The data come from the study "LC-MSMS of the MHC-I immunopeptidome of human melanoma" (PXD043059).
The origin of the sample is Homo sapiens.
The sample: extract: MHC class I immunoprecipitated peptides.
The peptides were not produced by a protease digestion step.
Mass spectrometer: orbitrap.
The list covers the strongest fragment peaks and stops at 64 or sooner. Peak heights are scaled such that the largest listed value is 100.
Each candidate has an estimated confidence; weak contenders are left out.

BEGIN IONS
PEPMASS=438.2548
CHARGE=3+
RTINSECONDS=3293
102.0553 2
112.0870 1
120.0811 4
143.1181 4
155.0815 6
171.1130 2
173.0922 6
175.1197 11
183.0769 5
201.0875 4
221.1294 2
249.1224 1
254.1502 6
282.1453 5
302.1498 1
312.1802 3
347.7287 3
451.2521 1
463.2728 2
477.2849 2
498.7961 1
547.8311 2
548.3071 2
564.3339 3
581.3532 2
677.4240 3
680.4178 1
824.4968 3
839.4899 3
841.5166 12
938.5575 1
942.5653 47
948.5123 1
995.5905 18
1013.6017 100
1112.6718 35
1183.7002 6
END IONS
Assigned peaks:
175.12,y1 +R
312.18,y2 +H
347.73,y5++ +LIR
841.52,y6 +F
942.57,y7 +T
1013.60,y8 +A
1112.67,y9 +V
1183.70,y10 +A
201.09,b2 +EA
451.25,y3-NH3
564.33,y4-NH3
677.42,y5-NH3
824.50,y6-NH3
463.27,y7-NH3++
995.59,y8-H2O
498.80,y8-NH3++
547.83,y9-H2O++
183.08,b2-H2O
282.15,b3-H2O
102.06,a1
173.09,a2
143.12,internal-AV-CO
171.11,internal-AV
221.13,internal-TF-CO
249.12,internal-TF
112.09,imm R-NH3
120.08,imm F
Ranked matches:
#1 EAVATFLIRHR: near certain, 99%
Elemental formula: C59H97N19O15; Monoisotopic mass: 1311.7412 Da; Error: +1.1 ppm; Intensity explained: 92%; Bond coverage: 8 of 10; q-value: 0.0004; Protein: Protein phosphatase methylesterase 1 (PPME1, Q9Y570); Protein positions: 361-371; Observed mass: 1311.743 Da